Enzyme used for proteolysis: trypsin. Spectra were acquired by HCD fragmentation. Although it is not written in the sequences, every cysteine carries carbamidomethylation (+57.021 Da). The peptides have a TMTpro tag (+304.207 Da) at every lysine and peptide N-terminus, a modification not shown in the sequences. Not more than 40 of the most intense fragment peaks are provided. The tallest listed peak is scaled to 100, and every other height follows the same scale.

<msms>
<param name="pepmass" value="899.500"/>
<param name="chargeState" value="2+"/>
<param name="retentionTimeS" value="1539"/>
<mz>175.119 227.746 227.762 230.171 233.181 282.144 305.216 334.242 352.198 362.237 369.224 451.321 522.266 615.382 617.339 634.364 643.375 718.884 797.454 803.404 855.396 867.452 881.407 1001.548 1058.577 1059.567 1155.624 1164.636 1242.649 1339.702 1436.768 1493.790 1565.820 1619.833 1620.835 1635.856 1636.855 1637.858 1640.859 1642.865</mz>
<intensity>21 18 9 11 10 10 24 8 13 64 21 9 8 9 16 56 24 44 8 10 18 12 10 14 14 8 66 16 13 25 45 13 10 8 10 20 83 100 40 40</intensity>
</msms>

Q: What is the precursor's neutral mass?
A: Take the m/z, subtract 1.00728, multiply what remains by 2, and you get 1796.985 Da.

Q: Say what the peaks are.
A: y1+ +R (175.119), y3+ +PP (369.224), y6+ +PPA (634.364), y10+ (1001.548), y11+ +G (1058.577), y12+ +P (1155.624), y13+ +S (1242.649), y14+ +P (1339.702), y15+ +P (1436.768), y15++ (718.884), b1+ +G (362.237), b4+ +PPS (643.375), b6+ +PG (797.454), b10+ (1164.636), y3-NH3+ (352.198), y6-NH3+ (617.339), a1+ (334.242), a4+ (615.382), internal-PPS (282.144), internal-PGPAAQ (522.266), cleaved tag (305.216)

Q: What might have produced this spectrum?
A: GPPSPGPAAQPPAPPR 99%

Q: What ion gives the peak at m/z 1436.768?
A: Peak at m/z 1436.768, assigned y15+: the last 15 residues (PPSPGPAAQPPAPPR), charge 1+.